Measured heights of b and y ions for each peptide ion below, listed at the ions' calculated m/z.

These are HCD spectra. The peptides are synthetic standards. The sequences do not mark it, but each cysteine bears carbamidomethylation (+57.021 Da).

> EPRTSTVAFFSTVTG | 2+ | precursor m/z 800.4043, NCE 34
177.087|33 = y2
276.155|7 = y3
377.203|6 = y4
386.203|5 = b7 2+
421.722|33 = b8 2+
495.256|45 = b9 2+
568.790|15 = b10 2+
672.331|7 = b6
771.400|21 = b7
842.437|91 = b8
989.505|100 = b9
1136.573|17 = b10
1223.605|9 = b11
1324.653|11 = b12
1423.722|4 = b13

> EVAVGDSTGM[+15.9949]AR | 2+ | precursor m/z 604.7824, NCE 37
175.119|14 = y1
229.118|69 = b2
246.156|8 = y2
300.155|47 = b3
399.224|2 = b4
450.213|11 = y4
551.261|11 = y5
638.293|38 = y6
753.320|16 = y7
810.341|100 = y8
909.409|23 = y9
980.447|21 = y10

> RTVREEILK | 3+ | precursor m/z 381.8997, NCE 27
147.113|26 = y1
257.166|2 = b4 2+
258.156|1 = b2
260.197|4 = y2
321.688|3 = b5 2+
357.224|1 = b3
373.281|1 = y3
386.209|80 = b6 2+
442.751|77 = b7 2+
494.295|2 = y8 2+
499.293|100 = b8 2+
502.324|1 = y4
631.366|1 = y5
884.495|2 = b7

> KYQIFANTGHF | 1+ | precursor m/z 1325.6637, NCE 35
292.166|11 = b2
303.145|84 = y2
360.167|40 = y3
420.224|39 = b3
461.214|39 = y4
533.308|34 = b4
575.257|66 = y5
646.294|100 = y6
680.377|34 = b5
751.414|50 = b6
793.363|94 = y7
865.457|29 = b7
906.447|33 = y8
966.504|18 = b8
1023.526|14 = b9
1034.505|9 = y9
1160.585|41 = b10
1197.569|10 = y10

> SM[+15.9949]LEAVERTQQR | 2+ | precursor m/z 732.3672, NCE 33
235.075|40 = b2
303.178|10 = y2
348.159|17 = b3
431.236|13 = y3
477.201|6 = b4
494.270|100 = y8 2+
532.284|27 = y4
548.238|6 = b5
558.791|6 = y9 2+
615.333|22 = y10 2+
688.385|21 = y5
987.533|3 = y8

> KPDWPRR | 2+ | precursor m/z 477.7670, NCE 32
175.119|100 = y1
226.155|17 = b2
307.680|78 = y4 2+
341.182|46 = b3
365.193|26 = y5 2+
413.720|69 = y6 2+
614.352|55 = y4
780.415|19 = b6

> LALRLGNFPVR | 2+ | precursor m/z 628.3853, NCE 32
175.119|100 = y1
185.128|29 = b2
298.213|8 = b3
371.240|24 = y3
443.269|4 = b8 2+
454.314|22 = b4
479.783|3 = y8 2+
491.795|8 = b9 2+
518.309|14 = y4
536.325|9 = y9 2+
567.398|3 = b5
571.843|3 = y10 2+
632.352|4 = y5
689.373|47 = y6
738.462|21 = b7
802.457|60 = y7
885.531|63 = b8
1081.652|51 = b10

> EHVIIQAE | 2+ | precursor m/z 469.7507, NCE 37
148.060|67 = y1
219.098|32 = y2
240.134|1 = b4 2+
267.109|54 = b2
366.177|100 = b3
479.261|59 = b4
592.345|25 = b5
720.404|4 = b6

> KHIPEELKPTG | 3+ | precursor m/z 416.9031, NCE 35
177.087|13 = y2
190.126|1 = b3 2+
238.653|3 = b4 2+
258.163|3 = y5 2+
266.161|36 = b2
274.140|100 = y3
303.174|7 = b5 2+
367.695|7 = b6 2+
379.245|75 = b3
402.235|39 = y4
424.237|3 = b7 2+
435.732|36 = y8 2+
476.298|3 = b4
492.274|6 = y9 2+
515.319|16 = y5
587.335|3 = b10 2+
605.341|8 = b5
644.361|14 = y6
734.383|7 = b6
773.404|7 = y7
847.467|3 = b7
870.457|2 = y8

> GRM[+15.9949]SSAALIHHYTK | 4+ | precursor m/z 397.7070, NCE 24
147.113|29 = y1
214.130|6 = b2
248.160|7 = y2
268.118|4 = b5 2+
274.645|6 = y4 2+
328.187|4 = y8 3+
343.174|21 = y5 2+
361.165|13 = b3
393.201|4 = b11 3+
399.716|39 = y6 2+
411.224|15 = y3
448.197|15 = b4
456.259|49 = y7 2+
491.777|100 = y8 2+
527.296|94 = y9 2+
535.229|14 = b5
548.283|28 = y4
570.812|5 = y10 2+
606.266|12 = b6
677.304|12 = b7
685.342|28 = y5
790.388|13 = b8
798.426|13 = y6
911.510|4 = y7